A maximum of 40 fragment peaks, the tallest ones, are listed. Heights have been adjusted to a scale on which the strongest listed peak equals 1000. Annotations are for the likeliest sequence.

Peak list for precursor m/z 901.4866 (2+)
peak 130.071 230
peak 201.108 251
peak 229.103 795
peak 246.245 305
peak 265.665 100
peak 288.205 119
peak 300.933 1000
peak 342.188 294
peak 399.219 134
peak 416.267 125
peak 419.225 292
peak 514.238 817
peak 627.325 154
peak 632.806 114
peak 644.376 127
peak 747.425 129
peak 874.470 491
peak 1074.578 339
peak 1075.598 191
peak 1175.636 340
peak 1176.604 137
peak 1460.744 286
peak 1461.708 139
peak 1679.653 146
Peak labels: 288.205 (y2), 416.267 (y3), 644.376 (y5), 874.470 (y7), 1074.578 (y9), 1175.636 (y10), 1460.744 (y13), 229.103 (b2), 342.188 (b3), 514.238 (b5), 627.325 (b6), 130.071 (a1), 201.108 (a2)
Suggested sequence: [+26.0157]-MALGDLTTVTEDLQIR (prob. 90%)
Mods: an acetaldehyde adduct on the N-terminus; Calculated monoisotopic mass: 1800.9291 Da; Mass error: +16.4 ppm; Protein match: Trigger factor (tig, A0A1D2L5E3); Residues: 398-413; Protein's organism: Brochothrix thermosphacta; Precursor neutral mass: 1800.959 Da

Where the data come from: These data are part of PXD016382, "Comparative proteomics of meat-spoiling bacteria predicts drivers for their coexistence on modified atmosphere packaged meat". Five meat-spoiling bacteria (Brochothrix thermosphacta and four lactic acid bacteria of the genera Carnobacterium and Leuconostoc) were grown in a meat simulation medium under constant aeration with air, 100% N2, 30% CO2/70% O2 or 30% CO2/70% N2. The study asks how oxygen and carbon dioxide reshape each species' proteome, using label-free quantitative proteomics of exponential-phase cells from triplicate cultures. Digestion of the proteins employed trypsin. The peptide ions were fragmented by HCD; the mass spectrometer was Q Exactive HF-X.